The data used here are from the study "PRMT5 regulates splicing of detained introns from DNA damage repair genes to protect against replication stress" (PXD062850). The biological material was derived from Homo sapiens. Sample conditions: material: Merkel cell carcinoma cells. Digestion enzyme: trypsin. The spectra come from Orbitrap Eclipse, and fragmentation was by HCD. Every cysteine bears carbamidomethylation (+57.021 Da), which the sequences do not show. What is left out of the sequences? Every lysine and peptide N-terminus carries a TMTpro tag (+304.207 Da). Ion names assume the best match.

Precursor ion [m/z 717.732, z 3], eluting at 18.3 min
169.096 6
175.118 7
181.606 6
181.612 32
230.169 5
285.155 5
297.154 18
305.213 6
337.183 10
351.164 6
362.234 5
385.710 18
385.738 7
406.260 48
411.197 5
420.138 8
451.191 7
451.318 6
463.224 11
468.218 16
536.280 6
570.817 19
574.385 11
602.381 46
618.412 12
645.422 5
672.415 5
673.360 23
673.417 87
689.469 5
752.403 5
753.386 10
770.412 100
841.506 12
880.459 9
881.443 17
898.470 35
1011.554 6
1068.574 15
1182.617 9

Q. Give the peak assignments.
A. int. AP (169.096); y1 (175.118); int. NGI (285.155); int. PAQ (297.154); whole tag (305.213); y6^2 (337.183); y7^2 (385.710); b1 (406.260); int. PAQN (411.197); y4 (463.224); int. PAQNG (468.218); a3 (574.385); b3 (602.381); a4 (645.422); y6 (673.360); b4 (673.417); y7-18 (752.403); y7-17 (753.386); y7 (770.412); b6 (841.506); y8-18 (880.459); y8-17 (881.443); y8 (898.470); y9 (1011.554); y10 (1068.574); y11 (1182.617)

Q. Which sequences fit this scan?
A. TPVAPAQNGIQPPISNSR - 99%

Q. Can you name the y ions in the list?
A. y1, y4, y6, y7, y8, y9, y10 and y11.